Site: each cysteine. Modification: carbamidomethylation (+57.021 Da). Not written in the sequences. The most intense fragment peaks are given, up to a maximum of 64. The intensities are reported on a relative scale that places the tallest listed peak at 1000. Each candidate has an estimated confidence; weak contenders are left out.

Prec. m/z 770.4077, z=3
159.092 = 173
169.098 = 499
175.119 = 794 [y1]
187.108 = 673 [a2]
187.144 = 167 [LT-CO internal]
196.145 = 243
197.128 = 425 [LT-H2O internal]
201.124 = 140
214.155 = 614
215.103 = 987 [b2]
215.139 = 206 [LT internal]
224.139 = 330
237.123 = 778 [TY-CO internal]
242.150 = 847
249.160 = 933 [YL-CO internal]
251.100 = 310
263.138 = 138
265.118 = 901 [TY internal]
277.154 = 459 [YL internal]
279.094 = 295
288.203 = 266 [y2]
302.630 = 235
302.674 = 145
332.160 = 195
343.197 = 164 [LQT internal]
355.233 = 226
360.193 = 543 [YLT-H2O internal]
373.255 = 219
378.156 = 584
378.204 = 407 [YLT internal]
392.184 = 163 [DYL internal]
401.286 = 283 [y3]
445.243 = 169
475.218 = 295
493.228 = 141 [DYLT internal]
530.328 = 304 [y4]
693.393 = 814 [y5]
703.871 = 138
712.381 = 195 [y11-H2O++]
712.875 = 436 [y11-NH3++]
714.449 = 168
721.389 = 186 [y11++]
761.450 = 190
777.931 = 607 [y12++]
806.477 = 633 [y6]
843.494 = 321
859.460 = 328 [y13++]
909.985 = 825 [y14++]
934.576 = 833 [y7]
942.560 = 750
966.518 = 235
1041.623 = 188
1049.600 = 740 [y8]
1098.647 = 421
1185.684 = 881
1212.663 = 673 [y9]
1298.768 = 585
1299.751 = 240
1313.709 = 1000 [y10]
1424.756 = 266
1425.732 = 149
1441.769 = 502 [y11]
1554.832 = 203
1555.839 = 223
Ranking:
1. VDYLTYLQTYDKLYEILR (confidence 99%)
Formula: C109H165N23O32; Share of listed intensity explained: 61%; Protein: Splicing factor 3a subunit 3 (EmuJ_000377800, A0A068Y3D8); Neutral mass: 2308.201 Da; Stretches of unproven order: V1-D2, Y3-L4
Looks chimeric with: QLISGVVELLDVVR, 2+, precursor 770.46. Ions: b2 242.15, b3 355.23, y3 373.26, y6 714.45, y7 843.49, y8 942.56, y10 1098.65, y11 1185.68, y12 1298.77

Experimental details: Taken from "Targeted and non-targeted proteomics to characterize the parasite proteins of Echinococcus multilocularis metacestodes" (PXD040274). The sample originates from Echinococcus multilocularis. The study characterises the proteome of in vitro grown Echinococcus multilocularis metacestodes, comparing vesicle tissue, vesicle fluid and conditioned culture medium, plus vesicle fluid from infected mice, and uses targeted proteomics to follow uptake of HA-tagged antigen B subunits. Conditions of this sample: material: metacestode vesicle tissue; method: nanoLC C18, Q Exactive, data-dependent label-free. Digest: trypsin. How were the ions fragmented? By HCD.